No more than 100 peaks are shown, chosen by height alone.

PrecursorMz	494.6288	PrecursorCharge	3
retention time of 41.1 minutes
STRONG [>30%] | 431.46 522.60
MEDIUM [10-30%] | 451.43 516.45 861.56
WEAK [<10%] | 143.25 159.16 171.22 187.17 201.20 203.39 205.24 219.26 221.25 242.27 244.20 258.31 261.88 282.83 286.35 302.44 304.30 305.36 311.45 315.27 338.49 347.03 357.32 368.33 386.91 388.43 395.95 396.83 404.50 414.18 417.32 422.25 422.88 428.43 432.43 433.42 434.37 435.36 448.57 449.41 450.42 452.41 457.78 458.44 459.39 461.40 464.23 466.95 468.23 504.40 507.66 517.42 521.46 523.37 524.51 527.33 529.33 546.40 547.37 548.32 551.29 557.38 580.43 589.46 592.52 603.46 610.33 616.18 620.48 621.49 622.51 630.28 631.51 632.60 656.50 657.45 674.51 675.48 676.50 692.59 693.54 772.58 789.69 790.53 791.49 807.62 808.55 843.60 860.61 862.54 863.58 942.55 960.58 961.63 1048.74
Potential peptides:
  (itraq8)-EIQDAVAK(itraq8) | 0.99
Molecular formula: C51[13C]14H112N16[15N]2O20
Monoisotopic mass: 1480.8711 Da
Precursor mass error: -4.4 ppm
Share of listed intensity explained: 81%
Bonds covered: 7 of 7
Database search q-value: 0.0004
Source protein: Antigen peptide transporter 2 (Tap2, P36372)
Position in protein: 320-327
Residues whose order the peaks leave open: none
Ion assignments: 261.88 [y(2)++]; 311.45 [y(3)++]; 431.46 [b(5)++]; 434.37 [b(1)]; 435.36 [b(1) isotope]; 451.43 [y(1)]; 452.41 [y(1) isotope]; 516.45 [b(7)++]; 522.60 [y(2)]; 547.37 [b(2)]; 548.32 [b(2) isotope]; 621.49 [y(3)]; 622.51 [y(3) isotope]; 675.48 [b(3)]; 676.50 [b(3) isotope]; 790.53 [b(4)]; 791.49 [b(4) isotope]; 861.56 [b(5)]; 862.54 [b(5) isotope]; 960.58 [b(6)]; 961.63 [b(6) isotope]

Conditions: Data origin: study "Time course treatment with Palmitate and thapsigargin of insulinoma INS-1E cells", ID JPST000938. Material from Rattus rattus was analysed. The proteins were cleaved with trypsin. Mass spectrometer LTQ Orbitrap Velos, fragmentation CID. Fragments were measured at unit resolution, so match them within 0.5 m/z.